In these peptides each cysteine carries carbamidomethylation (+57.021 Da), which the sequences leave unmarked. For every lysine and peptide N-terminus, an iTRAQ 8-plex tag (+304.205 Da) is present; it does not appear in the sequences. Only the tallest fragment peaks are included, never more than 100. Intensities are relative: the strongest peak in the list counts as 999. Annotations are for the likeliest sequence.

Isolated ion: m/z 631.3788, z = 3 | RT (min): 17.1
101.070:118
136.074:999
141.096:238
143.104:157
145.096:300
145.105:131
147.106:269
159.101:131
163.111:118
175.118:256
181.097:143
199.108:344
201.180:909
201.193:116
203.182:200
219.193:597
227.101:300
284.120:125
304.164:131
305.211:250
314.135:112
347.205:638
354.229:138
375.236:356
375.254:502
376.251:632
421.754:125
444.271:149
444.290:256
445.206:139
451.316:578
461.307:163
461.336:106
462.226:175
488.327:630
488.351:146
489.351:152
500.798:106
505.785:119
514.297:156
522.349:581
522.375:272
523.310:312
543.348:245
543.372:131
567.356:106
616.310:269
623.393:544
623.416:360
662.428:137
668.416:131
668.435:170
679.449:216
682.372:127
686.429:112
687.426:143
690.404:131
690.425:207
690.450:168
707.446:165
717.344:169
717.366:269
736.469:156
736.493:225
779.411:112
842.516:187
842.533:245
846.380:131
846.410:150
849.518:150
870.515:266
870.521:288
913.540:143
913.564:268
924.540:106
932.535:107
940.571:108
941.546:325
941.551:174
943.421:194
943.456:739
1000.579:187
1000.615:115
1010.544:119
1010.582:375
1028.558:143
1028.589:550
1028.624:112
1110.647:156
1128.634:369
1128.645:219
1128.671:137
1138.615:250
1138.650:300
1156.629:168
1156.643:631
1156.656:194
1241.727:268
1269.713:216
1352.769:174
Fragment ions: 451.32 y1, 522.35 y2, 623.39 y3, 736.49 y4, 461.31 b1, 707.45 b3, 354.23 b3 2+, 870.52 b4, 941.55 b5, 1028.59 b6, 1156.64 b7, 1269.71 b8, 543.35 b2-NH3, 690.43 b3-NH3, 924.54 b5-NH3, 1010.58 b6-H2O, 505.79 b6-H2O 2+, 1138.62 b7-H2O, 1352.77 b9-H2O, 679.45 a3, 842.52 a4, 1000.58 a6, 1128.65 a7, 1241.73 a8, 101.07 immonium Q, 136.07 immonium Y, 305.21 cleaved tag
Candidates: {"RVFYASQLTAK": 0.99}
Modified residues: only the fixed ones; Monoisotopic mass: 1891.1141 Da; Precursor mass error: +0.3 ppm; Matched intensity: 33%

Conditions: Source organism: Arachis hypogaea. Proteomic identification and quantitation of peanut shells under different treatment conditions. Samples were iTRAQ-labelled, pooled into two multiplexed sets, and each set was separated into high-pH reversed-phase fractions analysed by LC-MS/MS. Sample conditions: run type: fraction series; material: shell; extract: high-pH reversed-phase peptide fraction; itraq channels: mixed treatment conditions. The protease used was trypsin. These spectra were measured on TripleTOF 5600.